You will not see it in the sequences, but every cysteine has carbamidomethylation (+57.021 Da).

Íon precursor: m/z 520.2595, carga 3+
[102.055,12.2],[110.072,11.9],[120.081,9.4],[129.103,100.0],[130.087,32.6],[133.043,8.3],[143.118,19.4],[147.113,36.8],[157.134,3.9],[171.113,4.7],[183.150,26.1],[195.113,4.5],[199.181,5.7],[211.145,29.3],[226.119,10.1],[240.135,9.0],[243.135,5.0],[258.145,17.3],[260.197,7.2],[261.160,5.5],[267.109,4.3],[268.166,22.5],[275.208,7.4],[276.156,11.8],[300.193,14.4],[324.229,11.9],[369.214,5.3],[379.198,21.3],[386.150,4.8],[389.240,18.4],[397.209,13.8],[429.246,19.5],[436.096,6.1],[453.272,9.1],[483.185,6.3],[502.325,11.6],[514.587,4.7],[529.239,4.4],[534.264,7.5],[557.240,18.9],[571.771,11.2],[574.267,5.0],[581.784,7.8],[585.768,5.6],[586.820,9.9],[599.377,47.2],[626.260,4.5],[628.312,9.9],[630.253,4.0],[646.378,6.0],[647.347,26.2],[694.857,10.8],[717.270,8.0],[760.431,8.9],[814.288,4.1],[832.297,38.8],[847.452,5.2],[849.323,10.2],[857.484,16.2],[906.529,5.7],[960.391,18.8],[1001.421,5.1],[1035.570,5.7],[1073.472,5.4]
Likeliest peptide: unknown
Precursor neutral mass: 1557.757 Da

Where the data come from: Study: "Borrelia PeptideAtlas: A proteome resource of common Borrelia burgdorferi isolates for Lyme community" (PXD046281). The sample material stems from Borreliella burgdorferi. Sample details: run type: fraction series; strain: B31-5A4; extract: total proteome, high pH reversed-phase fractionation; fraction: fraction 11.